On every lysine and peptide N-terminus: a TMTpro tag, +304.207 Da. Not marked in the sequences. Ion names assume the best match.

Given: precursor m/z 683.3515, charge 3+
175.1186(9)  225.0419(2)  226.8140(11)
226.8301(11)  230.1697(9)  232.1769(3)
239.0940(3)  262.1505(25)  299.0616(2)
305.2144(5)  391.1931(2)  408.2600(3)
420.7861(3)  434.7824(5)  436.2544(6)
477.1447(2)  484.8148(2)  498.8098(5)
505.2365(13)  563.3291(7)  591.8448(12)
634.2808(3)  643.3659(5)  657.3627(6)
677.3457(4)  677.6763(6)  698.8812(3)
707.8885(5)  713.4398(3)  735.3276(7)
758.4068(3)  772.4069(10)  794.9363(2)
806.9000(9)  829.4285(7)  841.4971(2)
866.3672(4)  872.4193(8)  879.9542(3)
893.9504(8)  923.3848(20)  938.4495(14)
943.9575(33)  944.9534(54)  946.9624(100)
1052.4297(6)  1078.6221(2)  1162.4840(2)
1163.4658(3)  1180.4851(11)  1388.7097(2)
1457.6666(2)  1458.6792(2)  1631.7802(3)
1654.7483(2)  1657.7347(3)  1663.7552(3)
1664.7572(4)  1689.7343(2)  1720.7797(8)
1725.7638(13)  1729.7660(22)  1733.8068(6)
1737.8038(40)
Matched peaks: {"y1": 175.1186, "y2": 262.1505, "y3": 391.1931, "y4": 505.2365, "y5": 634.2808, "y6": 735.3276, "y7": 866.3672, "y8": 923.3848, "y9": 1052.4297, "y10": 1180.4851, "y11(2+)": 806.9000, "b1": 436.2544, "b2(2+)": 434.7824, "b3(2+)": 498.8098, "b4(2+)": 563.3291, "b5(2+)": 591.8448, "b6(2+)": 657.3627, "b7(2+)": 707.8885, "b8(2+)": 772.4069, "b9(2+)": 829.4285, "b10(2+)": 893.9504, "y10-18": 1162.4840, "y10-17": 1163.4658, "b7-18(2+)": 698.8812, "a1": 408.2600, "p-18(3+)": 677.3457, "p-17(3+)": 677.6763, "whole tag": 305.2144}
First choice: MKQEGMTENESR - confident, 99%
Mods: only the fixed ones
Chemical formula: C71[13C]14H144N20[15N]4O29S2
Monoisotopic mass: 2047.0324 Da
Precursor mass error: +0.2 ppm
Share of listed intensity explained: 35%
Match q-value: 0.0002
Precursor neutral mass: 2047.033 Da
Order not shown by the fragments: none

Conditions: Cleaved with trypsin. Data acquired on Orbitrap Fusion Lumos.